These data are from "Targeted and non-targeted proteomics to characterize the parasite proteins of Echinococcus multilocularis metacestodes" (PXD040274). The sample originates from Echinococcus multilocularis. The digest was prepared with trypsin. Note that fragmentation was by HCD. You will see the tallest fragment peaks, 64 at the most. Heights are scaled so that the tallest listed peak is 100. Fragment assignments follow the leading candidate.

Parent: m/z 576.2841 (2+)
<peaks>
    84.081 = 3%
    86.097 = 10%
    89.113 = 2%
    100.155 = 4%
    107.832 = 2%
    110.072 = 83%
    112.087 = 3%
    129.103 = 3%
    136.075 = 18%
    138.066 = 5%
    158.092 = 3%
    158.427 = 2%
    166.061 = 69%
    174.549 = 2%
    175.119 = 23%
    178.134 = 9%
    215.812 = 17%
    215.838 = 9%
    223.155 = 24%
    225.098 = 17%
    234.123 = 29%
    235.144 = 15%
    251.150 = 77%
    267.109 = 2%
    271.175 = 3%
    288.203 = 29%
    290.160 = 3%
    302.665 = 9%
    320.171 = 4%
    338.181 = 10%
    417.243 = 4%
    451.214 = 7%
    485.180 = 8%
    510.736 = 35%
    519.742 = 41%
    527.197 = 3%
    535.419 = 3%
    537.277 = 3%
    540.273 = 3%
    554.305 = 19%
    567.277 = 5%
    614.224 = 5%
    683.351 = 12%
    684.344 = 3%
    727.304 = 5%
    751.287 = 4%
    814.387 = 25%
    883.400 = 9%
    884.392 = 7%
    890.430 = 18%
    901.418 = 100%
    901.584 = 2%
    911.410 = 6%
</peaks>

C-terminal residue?
R (arginine).

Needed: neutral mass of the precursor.
Evaluating 2 × (m/z − 1.00728) gives 1150.554 Da.

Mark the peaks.
175.119 is y1+ +R, 288.203 is y2+ +L, 417.243 is y3+ +E, 554.305 is y4+ +H, 683.351 is y5+ +E, 814.387 is y6+ +M, 901.418 is y7+ +S, 451.214 is y7++, 519.742 is y8++ +H, 251.150 is b2+ +IH, 338.181 is b3+ +S, 158.092 is y1-NH3+, 271.175 is y2-NH3+, 537.277 is y4-NH3+, 883.400 is y7-H2O+, 884.392 is y7-NH3+, 510.736 is y8-H2O++, 320.171 is b3-H2O+, 223.155 is a2+, 567.277 is precursor-H2O++, 225.098 is int. HS, 267.109 is int. EH, 485.180 is int. HSME, 86.097 is Imm-L/I, 110.072 is Imm-H, 112.087 is Imm-R-NH3

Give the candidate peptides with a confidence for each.
#1 IHSMEHELR	confident

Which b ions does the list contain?
b2 and b3.

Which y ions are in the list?
y1, y2, y3, y4, y5, y6, y7 and y8.